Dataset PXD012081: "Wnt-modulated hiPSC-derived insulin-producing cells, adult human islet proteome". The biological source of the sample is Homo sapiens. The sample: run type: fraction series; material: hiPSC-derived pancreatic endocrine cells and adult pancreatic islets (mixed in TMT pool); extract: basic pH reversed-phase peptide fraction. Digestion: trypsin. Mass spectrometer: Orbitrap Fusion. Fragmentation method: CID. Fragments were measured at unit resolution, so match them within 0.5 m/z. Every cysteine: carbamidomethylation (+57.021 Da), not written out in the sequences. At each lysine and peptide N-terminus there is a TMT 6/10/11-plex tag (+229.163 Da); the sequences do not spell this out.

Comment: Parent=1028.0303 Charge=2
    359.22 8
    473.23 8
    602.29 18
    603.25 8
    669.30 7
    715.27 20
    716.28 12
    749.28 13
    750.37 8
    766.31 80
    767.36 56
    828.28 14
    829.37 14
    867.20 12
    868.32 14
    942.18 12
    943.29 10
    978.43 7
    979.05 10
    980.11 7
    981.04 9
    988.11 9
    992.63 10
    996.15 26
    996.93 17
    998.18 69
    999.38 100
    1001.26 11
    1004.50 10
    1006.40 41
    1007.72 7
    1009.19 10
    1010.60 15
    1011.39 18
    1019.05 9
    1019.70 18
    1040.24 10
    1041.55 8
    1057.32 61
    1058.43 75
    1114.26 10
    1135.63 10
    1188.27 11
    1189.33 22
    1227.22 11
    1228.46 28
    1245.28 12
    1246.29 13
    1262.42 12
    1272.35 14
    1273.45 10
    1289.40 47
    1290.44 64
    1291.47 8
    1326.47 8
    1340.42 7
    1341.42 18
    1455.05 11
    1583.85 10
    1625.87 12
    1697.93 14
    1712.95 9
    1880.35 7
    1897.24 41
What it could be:
1) NSGNLLNDMTPPVNPSR: 99%
Calculated monoisotopic mass: 2054.0418 Da; Backbone bonds with an ion: 10 of 16; Source protein: Calnexin (CANX, P27824); Residues: 258-274; Neutral mass: 2054.046 Da; Cleavage: one end was not made by the enzyme
Marked peaks:
mz,ion
359.22,y3+
473.23,y4+
669.30,y6+
766.31,y7+
867.20,y8+
998.18,y9+
1227.22,y11+
1340.42,y12+
602.29,b4+
715.27,b5+
828.28,b6+
942.18,b7+
1057.32,b8+
1188.27,b9+
1289.40,b10+
749.28,y7-NH3+
1040.24,b8-NH3+
1272.35,b10-NH3+
1019.05,parent-H2O++
603.25,b4+ 13C
716.28,b5+ 13C
750.37,y7-NH3+ 13C
1273.45,b10-NH3+ 13C